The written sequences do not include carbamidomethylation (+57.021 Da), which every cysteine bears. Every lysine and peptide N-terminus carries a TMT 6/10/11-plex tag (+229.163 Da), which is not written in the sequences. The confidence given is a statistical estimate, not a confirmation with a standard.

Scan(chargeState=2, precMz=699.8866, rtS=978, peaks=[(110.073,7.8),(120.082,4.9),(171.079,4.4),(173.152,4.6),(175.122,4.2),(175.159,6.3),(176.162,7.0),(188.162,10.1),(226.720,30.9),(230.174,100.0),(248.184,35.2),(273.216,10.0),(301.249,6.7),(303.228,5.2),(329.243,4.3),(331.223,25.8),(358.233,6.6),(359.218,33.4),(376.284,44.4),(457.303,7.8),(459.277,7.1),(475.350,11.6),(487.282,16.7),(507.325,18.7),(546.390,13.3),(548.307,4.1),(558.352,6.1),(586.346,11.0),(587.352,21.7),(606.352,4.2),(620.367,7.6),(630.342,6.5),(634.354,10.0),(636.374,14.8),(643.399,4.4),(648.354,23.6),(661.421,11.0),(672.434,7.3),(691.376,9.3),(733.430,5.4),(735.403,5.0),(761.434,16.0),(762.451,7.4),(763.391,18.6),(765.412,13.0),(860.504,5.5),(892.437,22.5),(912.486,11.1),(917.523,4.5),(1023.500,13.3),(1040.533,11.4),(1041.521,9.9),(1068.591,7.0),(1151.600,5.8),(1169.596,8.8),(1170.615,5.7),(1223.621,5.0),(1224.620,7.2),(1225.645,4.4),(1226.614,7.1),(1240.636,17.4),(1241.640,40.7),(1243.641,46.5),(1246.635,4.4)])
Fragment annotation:
y1	376.284
y2	507.325
y3	636.374
y4	765.412
y5	912.486
y6	1040.533
b1	359.218
b2	487.282
b3	634.354
b4	763.391
b5	892.437
b6	1023.500
a1	331.223
a2	459.277
a3	606.352
a4	735.403
parent-NH3++	691.376
imm F	120.082
whole tag	230.174
y6 isotope	1041.521
Candidate: EQFEEMK (confident, 99%)
Mods: only the fixed ones | Molecular formula: C56[13C]8H101N11[15N]2O19S | Theoretical neutral mass: 1397.7266 Da | Explained intensity: 45% | Bonds covered: 6 of 6 | Order not shown by the fragments: none

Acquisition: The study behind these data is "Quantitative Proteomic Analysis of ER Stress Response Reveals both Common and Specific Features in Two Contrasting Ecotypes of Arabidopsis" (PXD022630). The sample analysed here came from Arabidopsis thaliana. Sample conditions: material: whole seedlings. Enzyme used for proteolysis: trypsin. Spectra were recorded on Q Exactive using HCD fragmentation.